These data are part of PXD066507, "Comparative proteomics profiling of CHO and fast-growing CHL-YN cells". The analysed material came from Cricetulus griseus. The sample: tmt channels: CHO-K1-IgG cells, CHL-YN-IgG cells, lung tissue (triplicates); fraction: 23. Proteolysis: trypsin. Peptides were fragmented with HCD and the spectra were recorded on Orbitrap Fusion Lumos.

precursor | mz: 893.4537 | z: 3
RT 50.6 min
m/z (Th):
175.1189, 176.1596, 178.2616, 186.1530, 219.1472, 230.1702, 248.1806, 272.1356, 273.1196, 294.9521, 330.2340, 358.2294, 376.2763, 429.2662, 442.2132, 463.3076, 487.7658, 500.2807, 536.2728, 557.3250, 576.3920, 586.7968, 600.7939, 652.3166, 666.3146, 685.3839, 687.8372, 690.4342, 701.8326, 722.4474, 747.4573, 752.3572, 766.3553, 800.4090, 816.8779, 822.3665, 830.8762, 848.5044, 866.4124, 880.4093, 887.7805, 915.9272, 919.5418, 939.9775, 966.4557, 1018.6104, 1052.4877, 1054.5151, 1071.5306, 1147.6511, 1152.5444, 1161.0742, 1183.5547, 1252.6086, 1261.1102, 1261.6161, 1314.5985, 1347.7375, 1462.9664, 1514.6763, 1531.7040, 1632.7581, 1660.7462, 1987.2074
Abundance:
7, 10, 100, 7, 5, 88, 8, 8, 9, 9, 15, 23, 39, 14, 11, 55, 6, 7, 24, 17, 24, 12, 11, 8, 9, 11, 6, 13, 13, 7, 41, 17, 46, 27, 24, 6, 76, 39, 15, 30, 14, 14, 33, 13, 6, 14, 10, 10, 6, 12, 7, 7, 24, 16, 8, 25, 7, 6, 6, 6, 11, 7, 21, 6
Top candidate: (+229.16)-QAQQDRDEMAEEVATGNLSK(+229.16) (near certain, 99%)
Modifications: a TMT 6/10/11-plex tag on the N-terminus and a TMT 6/10/11-plex tag on K20
Elemental formula: C104[13C]8H186N30[15N]2O41S
Monoisotopic mass: 2677.3383 Da
Precursor error: +0.4 ppm
Cleavages seen: 18 of 19
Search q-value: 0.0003
Order taken from the database: R6-D7
Ions assigned: 230.17 is whole tag; 272.14 is internal DR; 273.12 is internal TGN; 330.23 is a1; 358.23 is b1; 376.28 is y1; 429.27 is b2; 463.31 is y2; 536.27 is b7 2+; 557.33 is b3; 576.39 is y3; 600.79 is b8 2+; 666.31 is b9 2+; 685.38 is b4; 690.43 is y4; 701.83 is b10 2+; 747.46 is y5; 766.36 is b11 2+; 800.41 is b5; 822.37 is b12-NH3 2+; 830.88 is b12 2+; 848.50 is y6; 880.41 is b13 2+; 887.78 is prec-NH3 3+; 915.93 is b14 2+; 919.54 is y7; 939.98 is y15 2+; 966.46 is b15 2+; 1018.61 is y8; 1054.52 is b7-NH3; 1071.53 is b7; 1147.65 is y9; 1152.54 is y19-NH3 2+; 1161.07 is y19 2+; 1183.55 is b8-NH3; 1314.60 is b9-NH3; 1347.74 is y11; 1514.68 is b11-NH3; 1531.70 is b11; 1632.76 is a12; 1660.75 is b12